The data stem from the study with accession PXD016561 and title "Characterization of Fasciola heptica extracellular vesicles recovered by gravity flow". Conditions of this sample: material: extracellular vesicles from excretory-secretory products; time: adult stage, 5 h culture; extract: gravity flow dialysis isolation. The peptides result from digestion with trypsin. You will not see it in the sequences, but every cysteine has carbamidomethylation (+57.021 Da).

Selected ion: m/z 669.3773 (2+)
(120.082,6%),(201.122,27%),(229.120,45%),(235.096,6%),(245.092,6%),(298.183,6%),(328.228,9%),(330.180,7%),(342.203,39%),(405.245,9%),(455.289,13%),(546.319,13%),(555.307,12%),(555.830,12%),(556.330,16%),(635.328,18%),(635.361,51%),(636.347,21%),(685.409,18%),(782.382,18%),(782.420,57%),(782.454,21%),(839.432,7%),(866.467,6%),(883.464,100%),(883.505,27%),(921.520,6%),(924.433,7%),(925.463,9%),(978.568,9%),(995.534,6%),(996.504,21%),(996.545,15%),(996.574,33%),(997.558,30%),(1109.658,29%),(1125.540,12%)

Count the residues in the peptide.
11 residues long.

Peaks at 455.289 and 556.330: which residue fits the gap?
The spacing comes out at 101.041. That corresponds to threonine (T), residue mass 101.048.

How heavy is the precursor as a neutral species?
1336.740 Da, where the mass equals 2 times (m/z − 1.00728).

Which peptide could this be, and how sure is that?
- DILLTFPSLYR (high, 99%)

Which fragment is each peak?
120.08 = imm F, 201.12 = a2, 229.12 = b2, 342.20 = b3, 455.29 = b4, 546.32 = y9-H2O(2+), 556.33 = b5, 635.36 = y5, 782.42 = y6, 782.45 = b7-H2O, 883.46 = y7, 996.55 = y8

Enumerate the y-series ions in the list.
y5, y6, y7 and y8.

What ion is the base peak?
That's y7 at m/z 883.464, in other words the last 7 residues (TFPSLYR), charge 1+.

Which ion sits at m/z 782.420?
m/z 782.420 corresponds to y6, i.e. the last 6 residues (FPSLYR), charge 1+.